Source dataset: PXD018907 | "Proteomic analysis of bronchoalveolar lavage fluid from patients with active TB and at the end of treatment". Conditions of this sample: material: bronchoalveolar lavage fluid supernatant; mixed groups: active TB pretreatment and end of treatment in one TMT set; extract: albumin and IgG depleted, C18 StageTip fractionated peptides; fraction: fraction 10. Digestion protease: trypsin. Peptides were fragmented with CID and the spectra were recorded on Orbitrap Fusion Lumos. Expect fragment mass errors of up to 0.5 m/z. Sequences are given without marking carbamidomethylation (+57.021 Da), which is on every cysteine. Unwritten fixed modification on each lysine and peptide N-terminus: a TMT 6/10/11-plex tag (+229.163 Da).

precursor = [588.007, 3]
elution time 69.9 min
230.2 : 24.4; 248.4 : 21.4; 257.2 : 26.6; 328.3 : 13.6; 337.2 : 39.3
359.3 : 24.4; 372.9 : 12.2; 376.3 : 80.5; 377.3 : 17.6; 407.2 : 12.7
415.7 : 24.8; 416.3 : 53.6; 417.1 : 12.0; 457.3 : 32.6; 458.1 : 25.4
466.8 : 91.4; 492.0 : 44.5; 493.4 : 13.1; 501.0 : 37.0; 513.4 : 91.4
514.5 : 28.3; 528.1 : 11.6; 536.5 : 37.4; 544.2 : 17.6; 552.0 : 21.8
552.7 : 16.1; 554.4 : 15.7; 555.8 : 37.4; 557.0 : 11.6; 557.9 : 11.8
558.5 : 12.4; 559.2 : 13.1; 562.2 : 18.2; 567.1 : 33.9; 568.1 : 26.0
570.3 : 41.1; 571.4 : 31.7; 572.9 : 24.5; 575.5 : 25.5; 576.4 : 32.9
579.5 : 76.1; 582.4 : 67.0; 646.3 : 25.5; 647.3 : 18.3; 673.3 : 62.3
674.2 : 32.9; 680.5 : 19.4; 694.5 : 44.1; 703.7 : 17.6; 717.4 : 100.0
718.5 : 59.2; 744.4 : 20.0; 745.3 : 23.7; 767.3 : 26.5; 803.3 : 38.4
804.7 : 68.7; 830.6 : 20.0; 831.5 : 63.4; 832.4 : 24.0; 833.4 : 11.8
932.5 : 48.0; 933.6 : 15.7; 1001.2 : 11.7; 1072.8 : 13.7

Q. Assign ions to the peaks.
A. 257.2 = y2++ | 337.2 = y3++ | 359.3 = y1-NH3 or b5++ | 372.9 = y4++ or y8+++ | 376.3 = y1 | 377.3 = y1 iso1 | 415.7 = b6++ | 457.3 = b7-H2O++ | 501.0 = b8-H2O++ | 513.4 = y2 | 514.5 = y2 iso1 | 536.5 = b9-H2O++ | 582.4 = parent-H2O+++ | 646.3 = b4 | 673.3 = y3 | 674.2 = y3 iso1 | 717.4 = b5 or y11++ | 744.4 = y4 | 830.6 = b6 | 831.5 = y5 | 832.4 = y5 iso1 | 932.5 = y6 | 933.6 = y6 iso1

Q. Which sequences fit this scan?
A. VFVAAITSACHK
Match confidence: very strong

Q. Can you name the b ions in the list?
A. b4 and b6.

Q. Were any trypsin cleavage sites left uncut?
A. The peptide contains none.

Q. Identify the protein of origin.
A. Protein S100-P (S100P, P25815), residues 76 to 87.

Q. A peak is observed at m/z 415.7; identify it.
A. The peak at m/z 415.7 is b6++: the first 6 residues (VFVAAI), charge 2+.